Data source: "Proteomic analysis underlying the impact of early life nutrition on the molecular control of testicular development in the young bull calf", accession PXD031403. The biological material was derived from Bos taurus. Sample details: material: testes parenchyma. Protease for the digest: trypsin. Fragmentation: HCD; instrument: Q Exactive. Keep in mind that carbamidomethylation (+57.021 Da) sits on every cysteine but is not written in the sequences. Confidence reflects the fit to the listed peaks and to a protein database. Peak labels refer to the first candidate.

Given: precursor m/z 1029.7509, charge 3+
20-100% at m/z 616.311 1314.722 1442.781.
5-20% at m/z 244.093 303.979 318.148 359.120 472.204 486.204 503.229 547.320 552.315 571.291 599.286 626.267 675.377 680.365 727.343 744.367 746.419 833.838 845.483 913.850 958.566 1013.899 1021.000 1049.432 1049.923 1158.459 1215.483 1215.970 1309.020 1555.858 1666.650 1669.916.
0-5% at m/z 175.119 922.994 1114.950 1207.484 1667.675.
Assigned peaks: {"175.12": "y1", "244.09": "b2", "359.12": "b3", "472.20": "b4", "626.27": "y5", "833.84": "y14++", "913.85": "y15++", "1013.90": "y17++", "1049.43": "y18++", "1114.95": "y19++", "1158.46": "y20++", "1215.48": "y21++", "1666.65": "y14"}
Assignment: NEDLWNSMASICPTDDTQHMDGFCSR, probability 0.90
Mods: only the fixed ones
Theoretical neutral mass: 3086.2263 Da
Intensity explained: 25%
Cleavages seen: 12 of 25
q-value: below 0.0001
Another precursor seems to contribute: VAM(+15.99)ANIQPQMLVAGATSIAR, 2+, precursor 1029.55. Ions: b3 318.15, b5 503.23, y5 547.32, b6 616.31, y7 675.38, b7 744.37, y8 746.42, y9 845.48, y10 958.57, y13 1314.72, y14 1442.78, y15 1555.86, y16 1669.92